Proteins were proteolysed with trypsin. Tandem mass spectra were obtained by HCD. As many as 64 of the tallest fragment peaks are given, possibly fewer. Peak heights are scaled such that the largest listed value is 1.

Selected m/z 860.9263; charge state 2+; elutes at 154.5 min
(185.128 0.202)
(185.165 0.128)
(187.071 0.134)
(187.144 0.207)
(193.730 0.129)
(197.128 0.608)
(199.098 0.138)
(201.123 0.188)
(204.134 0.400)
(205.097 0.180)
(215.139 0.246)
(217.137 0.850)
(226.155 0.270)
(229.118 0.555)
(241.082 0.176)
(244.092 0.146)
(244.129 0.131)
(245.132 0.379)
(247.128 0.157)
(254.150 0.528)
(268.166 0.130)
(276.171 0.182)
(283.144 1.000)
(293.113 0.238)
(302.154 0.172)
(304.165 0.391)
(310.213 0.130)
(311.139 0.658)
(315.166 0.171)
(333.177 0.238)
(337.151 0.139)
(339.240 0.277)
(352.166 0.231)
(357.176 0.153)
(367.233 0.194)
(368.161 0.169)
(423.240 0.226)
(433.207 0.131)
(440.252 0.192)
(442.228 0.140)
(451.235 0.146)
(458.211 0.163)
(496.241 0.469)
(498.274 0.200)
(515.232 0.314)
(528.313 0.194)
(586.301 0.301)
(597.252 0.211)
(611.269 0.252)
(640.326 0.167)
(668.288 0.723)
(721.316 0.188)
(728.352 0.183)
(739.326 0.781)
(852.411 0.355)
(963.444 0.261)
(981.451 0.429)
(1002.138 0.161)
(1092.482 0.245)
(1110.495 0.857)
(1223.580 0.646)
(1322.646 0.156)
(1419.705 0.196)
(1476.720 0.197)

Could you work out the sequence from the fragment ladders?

From precursor m/z 860.9263 and charge 2+, the neutral mass comes to 1719.838 Da.

In the y series, reading runs from the C-terminus and begins at water plus a proton (19.018):
y2 204.134: +185.116 = a gap that could be G + K
y3 333.177: +129.043 = E
y4 496.241: +163.064 = Y
y5 611.269: +115.028 = D
y6 668.288: +57.019 = G
y7 739.326: +71.038 = A
y8 852.411: +113.085 = L/I
y9 981.451: +129.040 = E
y10 1110.495: +129.044 = E
y11 1223.580: +113.085 = L/I
y12 1322.646: +99.066 = V
y13 1419.705: +97.059 = P
y14 1476.720: +57.015 = G
Subtracting the last y ion from MH+: 244.13 = a gap that could be F + P, or L/I + M

b ladder, read from the N-terminal end, beginning with a proton (1.007):
b2 245.132: +244.125 = a gap that could be F + P, or L/I + M
b3 302.154: +57.022 = G
b5 498.274: +196.120 = a gap that could be P + V

These steps get as far as [244.125]GPVLEELAGDYE[185.116], leaving the gaps open. Leu and Ile weigh the same, so both are written L.

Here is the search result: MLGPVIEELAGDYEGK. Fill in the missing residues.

244.125 = ML (calculated 244.125)
185.116 = GK (calculated 185.116)
Total: 1719.839 Da calculated, 1719.838 Da from the precursor.

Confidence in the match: 0.99
Interpreted peaks:
| m/z | ion |
|---|---|
| 185.128 | internal LA |
| 187.071 | internal EG |
| 197.128 | internal PV |
| 204.134 | y2 |
| 217.137 | a2 |
| 244.092 | internal AGD |
| 245.132 | b2 |
| 254.150 | internal GPV |
| 268.166 | internal LGP |
| 293.113 | internal YE |
| 302.154 | b3 |
| 310.213 | internal PVI |
| 315.166 | y3-H2O |
| 333.177 | y3 |
| 357.176 | internal LAGD |
| 367.233 | internal LGPV |
| 496.241 | y4 |
| 498.274 | b5 |
| 611.269 | y5 |
| 668.288 | y6 |
| 721.316 | y7-H2O |
| 739.326 | y7 |
| 852.411 | y8 |
| 963.444 | y9-H2O |
| 981.451 | y9 |
| 1092.482 | y10-H2O |
| 1110.495 | y10 |
| 1223.580 | y11 |
| 1322.646 | y12 |
| 1419.705 | y13 |
| 1476.720 | y14 |